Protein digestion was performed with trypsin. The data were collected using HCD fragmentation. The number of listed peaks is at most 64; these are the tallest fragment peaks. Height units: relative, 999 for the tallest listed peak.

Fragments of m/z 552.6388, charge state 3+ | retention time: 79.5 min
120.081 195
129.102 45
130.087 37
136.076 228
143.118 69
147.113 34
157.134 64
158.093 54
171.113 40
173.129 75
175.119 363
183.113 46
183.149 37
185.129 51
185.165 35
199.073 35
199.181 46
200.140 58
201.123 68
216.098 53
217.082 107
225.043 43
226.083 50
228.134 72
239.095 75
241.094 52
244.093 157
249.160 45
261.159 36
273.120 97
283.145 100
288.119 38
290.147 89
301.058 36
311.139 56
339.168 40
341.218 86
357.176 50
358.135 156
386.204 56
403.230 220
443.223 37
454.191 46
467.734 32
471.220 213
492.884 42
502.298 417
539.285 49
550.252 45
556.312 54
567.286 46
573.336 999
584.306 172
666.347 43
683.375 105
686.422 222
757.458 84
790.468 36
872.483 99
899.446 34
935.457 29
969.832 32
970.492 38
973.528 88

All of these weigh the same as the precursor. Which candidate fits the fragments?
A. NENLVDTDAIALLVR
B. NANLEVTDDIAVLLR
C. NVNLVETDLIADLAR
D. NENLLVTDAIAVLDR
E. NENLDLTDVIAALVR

D, namely NENLLVTDAIAVLDR.

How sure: 99%
Peak identities:
143.12  int AV-CO
157.13  int AI-CO
158.09  y1-NH3
171.11  int AV
173.13  int VT-CO
175.12  y1
183.11  int VT-H2O
185.13  int AI
199.07  int TD-H2O
200.14  int NL-CO
201.12  int VT
216.10  a2
217.08  int TD
226.08  b2-H2O
228.13  int NL
244.09  b2
273.12  y2-NH3
288.12  int TDA
290.15  y2
339.17  int ENL-H2O
341.22  int NLL
357.18  int ENL
358.14  b3
386.20  y3-NH3
403.23  y3
443.22  a4
454.19  b4-NH3
471.22  b4
502.30  y4
556.31  y5-NH3
567.29  b5-NH3
573.34  y5
584.31  b5
666.35  b6-NH3
683.38  b6
686.42  y6
757.46  y7
872.48  y8
899.45  b8
970.49  b9
973.53  y9